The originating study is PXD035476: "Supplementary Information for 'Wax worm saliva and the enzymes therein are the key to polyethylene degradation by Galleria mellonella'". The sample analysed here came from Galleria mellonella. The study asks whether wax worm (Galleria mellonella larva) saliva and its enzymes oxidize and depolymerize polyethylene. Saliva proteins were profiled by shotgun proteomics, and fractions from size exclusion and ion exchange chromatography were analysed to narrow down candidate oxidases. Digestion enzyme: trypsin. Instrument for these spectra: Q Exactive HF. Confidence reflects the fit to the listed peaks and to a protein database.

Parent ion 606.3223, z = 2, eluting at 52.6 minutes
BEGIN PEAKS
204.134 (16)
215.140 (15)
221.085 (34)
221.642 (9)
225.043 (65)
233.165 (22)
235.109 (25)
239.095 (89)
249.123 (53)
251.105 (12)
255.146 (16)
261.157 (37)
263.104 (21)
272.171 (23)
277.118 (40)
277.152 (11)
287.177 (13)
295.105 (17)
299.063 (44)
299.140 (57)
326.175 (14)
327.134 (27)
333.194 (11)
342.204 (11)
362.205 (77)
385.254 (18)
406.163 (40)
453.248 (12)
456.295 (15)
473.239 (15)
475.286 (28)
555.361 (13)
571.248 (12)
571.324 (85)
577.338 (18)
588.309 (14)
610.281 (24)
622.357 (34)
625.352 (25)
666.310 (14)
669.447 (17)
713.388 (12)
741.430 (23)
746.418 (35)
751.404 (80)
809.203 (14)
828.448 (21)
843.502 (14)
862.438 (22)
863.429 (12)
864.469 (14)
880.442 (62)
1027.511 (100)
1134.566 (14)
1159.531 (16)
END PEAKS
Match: AIFEEFLTGGK (prob. 0.99)
Formula: C57H86N12O17
Theoretical neutral mass: 1210.6234 Da
Error: +5.5 ppm
Share of listed intensity explained: 31%
Bond coverage: 8 of 10
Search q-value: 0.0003
Source protein: Uncharacterized protein C05D11.1-like (LOC113516737, A0ABM3N2Q4)
Position in protein: 878-888
Neutral mass: 1210.630 Da
Residues the ladder does not order: A1-I2, G10-K11
Annotation:
  204.134 y2
  261.157 y3
  362.205 y4
  406.163 int(FEE)
  475.286 y5
  622.357 y6
  751.404 y7
  862.438 y8-H2O
  880.442 y8
  1027.511 y9